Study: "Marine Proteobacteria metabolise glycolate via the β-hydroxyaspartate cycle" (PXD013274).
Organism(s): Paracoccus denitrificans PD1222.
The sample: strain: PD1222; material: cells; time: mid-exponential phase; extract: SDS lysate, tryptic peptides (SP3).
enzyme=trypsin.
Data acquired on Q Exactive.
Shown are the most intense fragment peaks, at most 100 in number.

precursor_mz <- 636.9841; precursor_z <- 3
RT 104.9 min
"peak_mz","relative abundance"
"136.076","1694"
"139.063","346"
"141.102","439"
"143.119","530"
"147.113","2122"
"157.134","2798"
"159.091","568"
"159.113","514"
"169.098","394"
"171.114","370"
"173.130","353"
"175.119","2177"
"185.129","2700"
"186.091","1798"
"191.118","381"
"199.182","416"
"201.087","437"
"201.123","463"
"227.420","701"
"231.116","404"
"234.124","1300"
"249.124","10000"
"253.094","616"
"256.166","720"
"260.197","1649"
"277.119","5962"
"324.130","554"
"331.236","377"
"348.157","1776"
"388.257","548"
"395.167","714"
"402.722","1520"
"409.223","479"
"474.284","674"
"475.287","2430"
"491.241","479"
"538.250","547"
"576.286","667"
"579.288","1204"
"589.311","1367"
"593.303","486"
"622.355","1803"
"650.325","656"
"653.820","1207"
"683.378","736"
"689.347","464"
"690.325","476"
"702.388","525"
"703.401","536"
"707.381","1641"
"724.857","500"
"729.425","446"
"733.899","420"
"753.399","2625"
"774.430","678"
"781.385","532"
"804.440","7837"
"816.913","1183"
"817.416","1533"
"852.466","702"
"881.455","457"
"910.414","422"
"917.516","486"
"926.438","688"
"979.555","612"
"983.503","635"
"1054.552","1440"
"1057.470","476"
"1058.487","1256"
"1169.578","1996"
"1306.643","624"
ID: FEALAAHDAMVMFSGALK (99%)
Elemental formula: C86H133N21O24S2 | Monoisotopic mass: 1907.9274 Da | Precursor mass error: +1.6 ppm | Cleavages seen: 16 of 17 | Measured neutral mass: 1907.930 Da
Matched peaks: {"a(2)": 249.124, "b(2)": 277.119, "internal AL-CO": 157.134, "internal AL": 185.129, "y(7)": 753.399, "y(5)": 475.287, "y(1)": 147.113, "y(11)": 1169.578, "y(6)": 622.355, "b(3)": 348.157, "y(2)": 260.197, "y(16)(2+) M+1": 817.416, "y(10)": 1054.552, "y(12)(2+)": 653.820, "y(16)(2+)": 816.913, "internal ALA": 256.166, "internal AAHD": 395.167, "y(8)": 852.466, "b(9)": 926.438, "y(11)-H2O(2+)": 576.286, "y(9)": 983.503, "y(12)": 1306.643, "internal HD": 253.094, "internal AHD": 324.130, "y(4)": 388.257, "y(15)(2+)": 781.385, "y(14)(2+)": 724.857, "b(10)": 1057.470, "y(13)(2+)": 689.347, "internal EA": 201.087, "internal MV": 231.116, "y(3)": 331.236}